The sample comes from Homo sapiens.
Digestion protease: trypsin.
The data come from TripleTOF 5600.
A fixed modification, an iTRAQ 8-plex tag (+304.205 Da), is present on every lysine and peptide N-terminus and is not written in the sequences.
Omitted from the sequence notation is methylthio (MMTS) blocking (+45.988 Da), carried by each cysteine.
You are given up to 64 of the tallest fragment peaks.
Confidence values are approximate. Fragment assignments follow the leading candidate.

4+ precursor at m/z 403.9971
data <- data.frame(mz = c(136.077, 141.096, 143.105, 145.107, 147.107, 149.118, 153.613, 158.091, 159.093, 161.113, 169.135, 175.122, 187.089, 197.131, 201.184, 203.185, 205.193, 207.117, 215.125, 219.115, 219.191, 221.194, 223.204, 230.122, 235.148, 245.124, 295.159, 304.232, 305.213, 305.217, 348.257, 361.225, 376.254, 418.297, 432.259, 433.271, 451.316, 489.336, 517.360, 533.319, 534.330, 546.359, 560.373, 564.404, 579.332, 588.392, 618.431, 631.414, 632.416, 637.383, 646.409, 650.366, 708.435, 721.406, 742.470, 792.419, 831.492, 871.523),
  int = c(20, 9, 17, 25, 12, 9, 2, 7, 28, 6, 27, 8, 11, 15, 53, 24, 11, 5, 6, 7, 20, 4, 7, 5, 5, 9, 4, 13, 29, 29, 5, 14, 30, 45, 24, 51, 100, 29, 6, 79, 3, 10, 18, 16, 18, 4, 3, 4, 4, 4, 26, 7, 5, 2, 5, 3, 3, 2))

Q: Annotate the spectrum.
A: y1 +K = 451.32 | y3 +AW = 708.44 | b1 +A = 376.25 | b2 +G = 433.27 | b3 +I = 546.36 | b5 +PV = 742.47 | a1 = 348.26 | imm Y = 136.08 | imm W = 159.09 | tag ion = 305.21

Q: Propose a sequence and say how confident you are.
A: AGIPVYAWK [almost certain, 99%]

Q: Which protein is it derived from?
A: Adenosylhomocysteinase (AHCY, P23526), residues 95 to 103.

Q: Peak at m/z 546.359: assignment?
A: Identity of m/z 546.359: b3 - the first 3 residues (AGI), charge 1+.